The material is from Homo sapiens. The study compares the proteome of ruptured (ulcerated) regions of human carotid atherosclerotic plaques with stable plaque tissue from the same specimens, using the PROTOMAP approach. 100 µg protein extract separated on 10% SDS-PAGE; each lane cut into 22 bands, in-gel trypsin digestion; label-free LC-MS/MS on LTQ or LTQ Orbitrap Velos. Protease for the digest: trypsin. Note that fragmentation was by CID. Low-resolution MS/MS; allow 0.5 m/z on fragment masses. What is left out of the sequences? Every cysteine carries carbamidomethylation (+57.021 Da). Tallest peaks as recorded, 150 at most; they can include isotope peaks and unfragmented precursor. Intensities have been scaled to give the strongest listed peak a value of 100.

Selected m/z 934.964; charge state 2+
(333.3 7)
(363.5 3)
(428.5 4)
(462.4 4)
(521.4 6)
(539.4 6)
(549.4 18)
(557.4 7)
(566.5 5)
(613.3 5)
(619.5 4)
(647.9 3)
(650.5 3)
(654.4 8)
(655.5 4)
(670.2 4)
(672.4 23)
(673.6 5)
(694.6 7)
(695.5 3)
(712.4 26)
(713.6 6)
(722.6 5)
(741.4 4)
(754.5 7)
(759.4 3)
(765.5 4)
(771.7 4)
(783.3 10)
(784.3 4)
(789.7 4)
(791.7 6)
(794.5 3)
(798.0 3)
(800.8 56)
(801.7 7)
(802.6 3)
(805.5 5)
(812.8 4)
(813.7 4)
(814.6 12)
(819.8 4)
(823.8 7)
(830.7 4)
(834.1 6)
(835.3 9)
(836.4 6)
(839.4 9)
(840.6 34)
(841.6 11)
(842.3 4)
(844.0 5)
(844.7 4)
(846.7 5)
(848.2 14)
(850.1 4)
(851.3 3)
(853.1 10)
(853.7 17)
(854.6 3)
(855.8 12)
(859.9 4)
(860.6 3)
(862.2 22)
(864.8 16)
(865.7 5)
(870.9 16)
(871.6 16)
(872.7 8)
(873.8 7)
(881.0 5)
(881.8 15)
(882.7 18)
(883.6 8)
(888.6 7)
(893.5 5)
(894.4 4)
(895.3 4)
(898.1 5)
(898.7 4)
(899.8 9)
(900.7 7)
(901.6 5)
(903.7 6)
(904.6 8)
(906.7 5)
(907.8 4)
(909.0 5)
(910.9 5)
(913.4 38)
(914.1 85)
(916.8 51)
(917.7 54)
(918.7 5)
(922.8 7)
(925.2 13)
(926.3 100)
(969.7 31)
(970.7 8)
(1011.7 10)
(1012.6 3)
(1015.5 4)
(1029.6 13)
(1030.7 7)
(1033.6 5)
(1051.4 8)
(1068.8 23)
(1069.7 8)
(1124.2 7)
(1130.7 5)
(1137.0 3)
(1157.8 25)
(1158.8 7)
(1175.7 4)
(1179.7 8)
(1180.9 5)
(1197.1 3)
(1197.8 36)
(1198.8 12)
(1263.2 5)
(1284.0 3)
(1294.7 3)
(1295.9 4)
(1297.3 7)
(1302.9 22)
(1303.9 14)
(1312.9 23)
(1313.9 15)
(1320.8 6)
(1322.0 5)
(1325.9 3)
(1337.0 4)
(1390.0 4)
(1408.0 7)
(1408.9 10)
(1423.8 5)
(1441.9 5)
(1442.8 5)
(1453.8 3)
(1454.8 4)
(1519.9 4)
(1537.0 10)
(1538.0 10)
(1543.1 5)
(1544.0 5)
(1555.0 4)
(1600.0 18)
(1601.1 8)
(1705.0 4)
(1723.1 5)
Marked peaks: 333.3 y3 +SVK; 462.4 y4 +E; 549.4 y5 +S; 712.4 y6 +Y; 840.6 y7 +K; 969.7 y8 +E; 1068.8 y9 +V; 1197.8 y10 +E; 1312.9 y11 +D; 1441.9 y12 +E; 1600.0 y14 +GT; 800.8 y14^2; 864.8 y15^2 +K; 428.5 b4; 557.4 b5 +E; 672.4 b6 +D; 1029.6 b9 +EVE; 1157.8 b10 +K; 1320.8 b11 +Y; 1537.0 b13 +SE; 1723.1 b15 +SV; 862.2 b15^2; 694.6 y6-18; 1179.7 y10-18; 855.8 y15-18^2; 539.4 b5-18; 882.7 b8-18; 1011.7 b9-18; 1302.9 b11-18; 1519.9 b13-17; 1705.0 b15-18; 926.3 precursor-18^2; 673.6 b6 iso1; 713.6 y6 iso1; 841.6 y7 iso1; 970.7 y8 iso1; 1030.7 b9 iso1; 1069.7 y9 iso1; 1158.8 b10 iso1; 1198.8 y10 iso1; 1303.9 b11-18 iso1; 1313.9 y11 iso1; 1322.0 b11 iso1; 1442.8 y12 iso1; 1538.0 b13 iso1; 1601.1 y14 iso1
Candidate sequences:
* (+27.99)-LKGTEDEVEKYSESVK, 0.85
* something else, 0.15
Modified residues: formylation on the N-terminus | Molecular formula: C80H129N19O32 | Calculated mass: 1867.9051 Da | Explained intensity: 47% | From protein: Tropomyosin beta chain (TPM2, P07951) | Neutral mass: 1867.913 Da | Order not fixed by the main ion series: G3-T4, S14-V15